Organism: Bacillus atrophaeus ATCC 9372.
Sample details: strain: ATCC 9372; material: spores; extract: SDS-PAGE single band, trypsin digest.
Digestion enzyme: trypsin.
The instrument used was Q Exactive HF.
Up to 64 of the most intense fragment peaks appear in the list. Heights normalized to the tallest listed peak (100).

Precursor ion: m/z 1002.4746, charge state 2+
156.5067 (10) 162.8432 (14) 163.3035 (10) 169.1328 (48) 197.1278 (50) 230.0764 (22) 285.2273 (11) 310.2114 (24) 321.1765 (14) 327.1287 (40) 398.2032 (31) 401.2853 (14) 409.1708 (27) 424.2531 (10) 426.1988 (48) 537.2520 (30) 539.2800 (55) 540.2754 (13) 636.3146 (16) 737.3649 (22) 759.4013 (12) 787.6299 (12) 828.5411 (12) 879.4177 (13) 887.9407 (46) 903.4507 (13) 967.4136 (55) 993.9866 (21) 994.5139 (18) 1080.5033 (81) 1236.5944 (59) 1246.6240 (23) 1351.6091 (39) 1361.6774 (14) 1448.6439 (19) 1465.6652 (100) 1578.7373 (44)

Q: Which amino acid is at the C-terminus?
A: That is lysine (K).

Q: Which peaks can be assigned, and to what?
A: y3+ 321.1765, y5+ 537.2520, y6+ 636.3146, y7+ 737.3649, y9+ 967.4136, y10+ 1080.5033, y12+ 1236.5944, y13+ 1351.6091, y14+ 1465.6652, y15+ 1578.7373, y17++ 887.9407, b2+ 230.0764, b3+ 327.1287, b4+ 426.1988, b5+ 539.2800, y14-NH3+ 1448.6439, y17-NH3++ 879.4177, b4-NH3+ 409.1708, a4+ 398.2032, internal PV-CO 169.1328, internal PV 197.1278, internal PVI 310.2114, internal PVIN 424.2531

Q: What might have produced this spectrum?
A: {"NDPVINDGVIDDTVTDSSK": 0.99}

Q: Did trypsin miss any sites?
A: No.